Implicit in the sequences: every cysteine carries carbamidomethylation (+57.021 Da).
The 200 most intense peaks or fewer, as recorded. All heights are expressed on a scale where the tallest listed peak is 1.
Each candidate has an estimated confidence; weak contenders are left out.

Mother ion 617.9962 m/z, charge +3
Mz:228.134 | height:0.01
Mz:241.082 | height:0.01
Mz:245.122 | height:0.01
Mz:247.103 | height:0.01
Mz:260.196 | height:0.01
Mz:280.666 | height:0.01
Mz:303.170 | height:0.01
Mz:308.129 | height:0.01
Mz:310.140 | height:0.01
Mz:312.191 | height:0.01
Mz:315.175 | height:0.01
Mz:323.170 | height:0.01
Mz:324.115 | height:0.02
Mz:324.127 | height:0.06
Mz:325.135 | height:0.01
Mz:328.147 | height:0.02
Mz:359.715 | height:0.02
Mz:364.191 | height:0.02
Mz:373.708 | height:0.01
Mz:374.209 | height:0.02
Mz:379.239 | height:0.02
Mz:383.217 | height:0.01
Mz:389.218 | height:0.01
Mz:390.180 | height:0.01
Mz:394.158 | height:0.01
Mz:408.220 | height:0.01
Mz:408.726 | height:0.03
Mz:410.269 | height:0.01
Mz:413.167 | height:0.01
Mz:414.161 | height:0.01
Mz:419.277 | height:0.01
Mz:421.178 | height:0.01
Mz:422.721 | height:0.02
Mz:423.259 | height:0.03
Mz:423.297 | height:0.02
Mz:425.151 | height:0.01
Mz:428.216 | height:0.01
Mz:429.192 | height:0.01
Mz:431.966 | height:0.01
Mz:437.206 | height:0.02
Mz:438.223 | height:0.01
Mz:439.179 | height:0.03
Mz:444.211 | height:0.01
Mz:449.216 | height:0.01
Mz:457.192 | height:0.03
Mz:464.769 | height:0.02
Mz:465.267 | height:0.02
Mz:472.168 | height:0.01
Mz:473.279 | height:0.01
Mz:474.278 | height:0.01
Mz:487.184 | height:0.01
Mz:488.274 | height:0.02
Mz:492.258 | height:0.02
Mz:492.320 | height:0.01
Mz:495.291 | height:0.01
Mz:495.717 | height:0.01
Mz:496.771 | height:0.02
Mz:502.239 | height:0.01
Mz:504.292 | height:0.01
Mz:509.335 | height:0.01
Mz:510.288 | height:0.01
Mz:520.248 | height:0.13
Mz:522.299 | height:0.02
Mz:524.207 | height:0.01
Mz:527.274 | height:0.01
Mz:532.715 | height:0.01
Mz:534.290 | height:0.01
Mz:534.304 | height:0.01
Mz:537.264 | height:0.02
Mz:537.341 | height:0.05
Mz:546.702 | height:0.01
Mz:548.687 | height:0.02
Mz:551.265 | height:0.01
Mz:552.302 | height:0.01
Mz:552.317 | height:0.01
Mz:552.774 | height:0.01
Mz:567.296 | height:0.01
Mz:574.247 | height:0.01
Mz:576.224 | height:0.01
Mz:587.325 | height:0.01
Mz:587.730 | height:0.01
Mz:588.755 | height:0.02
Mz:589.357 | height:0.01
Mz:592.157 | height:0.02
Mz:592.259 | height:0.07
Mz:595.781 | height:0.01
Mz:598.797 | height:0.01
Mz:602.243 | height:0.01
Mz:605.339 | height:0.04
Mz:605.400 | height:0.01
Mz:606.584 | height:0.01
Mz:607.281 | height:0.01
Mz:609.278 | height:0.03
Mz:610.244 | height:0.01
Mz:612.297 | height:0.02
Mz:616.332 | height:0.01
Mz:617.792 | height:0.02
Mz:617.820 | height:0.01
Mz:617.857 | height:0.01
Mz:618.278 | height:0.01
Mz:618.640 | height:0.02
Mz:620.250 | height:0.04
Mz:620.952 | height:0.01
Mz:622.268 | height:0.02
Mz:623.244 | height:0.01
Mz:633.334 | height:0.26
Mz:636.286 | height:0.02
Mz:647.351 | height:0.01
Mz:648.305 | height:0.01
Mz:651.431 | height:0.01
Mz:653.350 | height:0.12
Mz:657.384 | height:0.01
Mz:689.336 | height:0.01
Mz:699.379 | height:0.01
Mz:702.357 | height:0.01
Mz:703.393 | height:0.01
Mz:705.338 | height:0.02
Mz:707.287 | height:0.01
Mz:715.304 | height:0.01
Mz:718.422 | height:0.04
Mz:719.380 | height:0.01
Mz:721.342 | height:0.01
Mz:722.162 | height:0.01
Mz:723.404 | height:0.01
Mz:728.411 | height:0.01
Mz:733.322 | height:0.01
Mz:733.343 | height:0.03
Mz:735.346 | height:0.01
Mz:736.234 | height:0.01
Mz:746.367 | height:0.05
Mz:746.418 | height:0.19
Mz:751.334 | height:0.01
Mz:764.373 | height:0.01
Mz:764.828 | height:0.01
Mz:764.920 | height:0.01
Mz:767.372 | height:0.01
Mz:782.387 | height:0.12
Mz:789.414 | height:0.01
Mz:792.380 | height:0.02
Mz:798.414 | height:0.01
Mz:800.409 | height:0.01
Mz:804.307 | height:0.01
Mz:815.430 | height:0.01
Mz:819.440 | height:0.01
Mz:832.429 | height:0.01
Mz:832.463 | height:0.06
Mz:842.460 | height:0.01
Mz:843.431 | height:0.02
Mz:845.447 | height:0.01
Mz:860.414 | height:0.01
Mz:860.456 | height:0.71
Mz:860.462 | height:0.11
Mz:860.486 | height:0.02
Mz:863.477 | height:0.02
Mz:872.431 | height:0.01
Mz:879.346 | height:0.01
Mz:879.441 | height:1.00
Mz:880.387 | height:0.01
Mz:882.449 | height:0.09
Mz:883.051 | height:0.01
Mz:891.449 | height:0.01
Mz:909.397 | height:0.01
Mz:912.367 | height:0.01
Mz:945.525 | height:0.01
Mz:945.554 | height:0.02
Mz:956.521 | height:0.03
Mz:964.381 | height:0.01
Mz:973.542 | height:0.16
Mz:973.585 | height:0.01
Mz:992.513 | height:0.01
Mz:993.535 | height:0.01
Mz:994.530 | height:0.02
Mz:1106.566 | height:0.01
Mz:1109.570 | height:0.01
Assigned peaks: 228.134 -> internal LN, 260.196 -> y2, 310.140 -> internal PET-H2O, 324.127 -> b3, 328.147 -> internal PET, 373.708 -> b7^2+, 394.158 -> internal TEY, 421.178 -> b4, 423.259 -> y3, 423.297 -> internal PVLL, 449.216 -> internal DHPV, 457.192 -> internal PETE, 492.258 -> a5, 496.771 -> y8^2+, 502.239 -> b5-H2O, 510.288 -> y13^3+, 520.248 -> b5, 534.290 -> y4-H2O, 537.341 -> internal PVLLN, 552.302 -> y4, 605.339 -> a6, 620.250 -> internal PETEY, 633.334 -> b6, 653.350 -> y5, 718.422 -> a7, 728.411 -> b7-H2O, 746.418 -> b7, 764.373 -> y6-H2O, 764.920 -> y13^2+, 782.387 -> y6, 832.463 -> a8, 842.460 -> b8-H2O, 843.431 -> b8-NH3, 860.462 -> b8, 879.441 -> y7, 882.449 -> y15-NH3^2+, 945.554 -> a9, 956.521 -> b9-NH3, 973.542 -> b9, 992.513 -> y8, 1106.566 -> y9
Proposed peptides:
  ADHPVLLNIPETEYLK: secure
Modifications: none
Matched intensity: 55%
Backbone bonds with an ion: 12 of 15
Taxon: Akkermansia muciniphila
Observed mass: 1850.967 Da
Residues the ladder does not order: A1-H3, L15-K16

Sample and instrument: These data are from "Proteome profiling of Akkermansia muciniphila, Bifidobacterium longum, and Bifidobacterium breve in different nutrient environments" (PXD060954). Taxonomy: Akkermansia muciniphila ATCC BAA-835. The sample: strain: ATCC BAA-835; treatment: monoculture; medium: BHI base medium; material: cell pellet; time: 24 h. Digestion protease: trypsin. Source instrument: timsTOF Pro.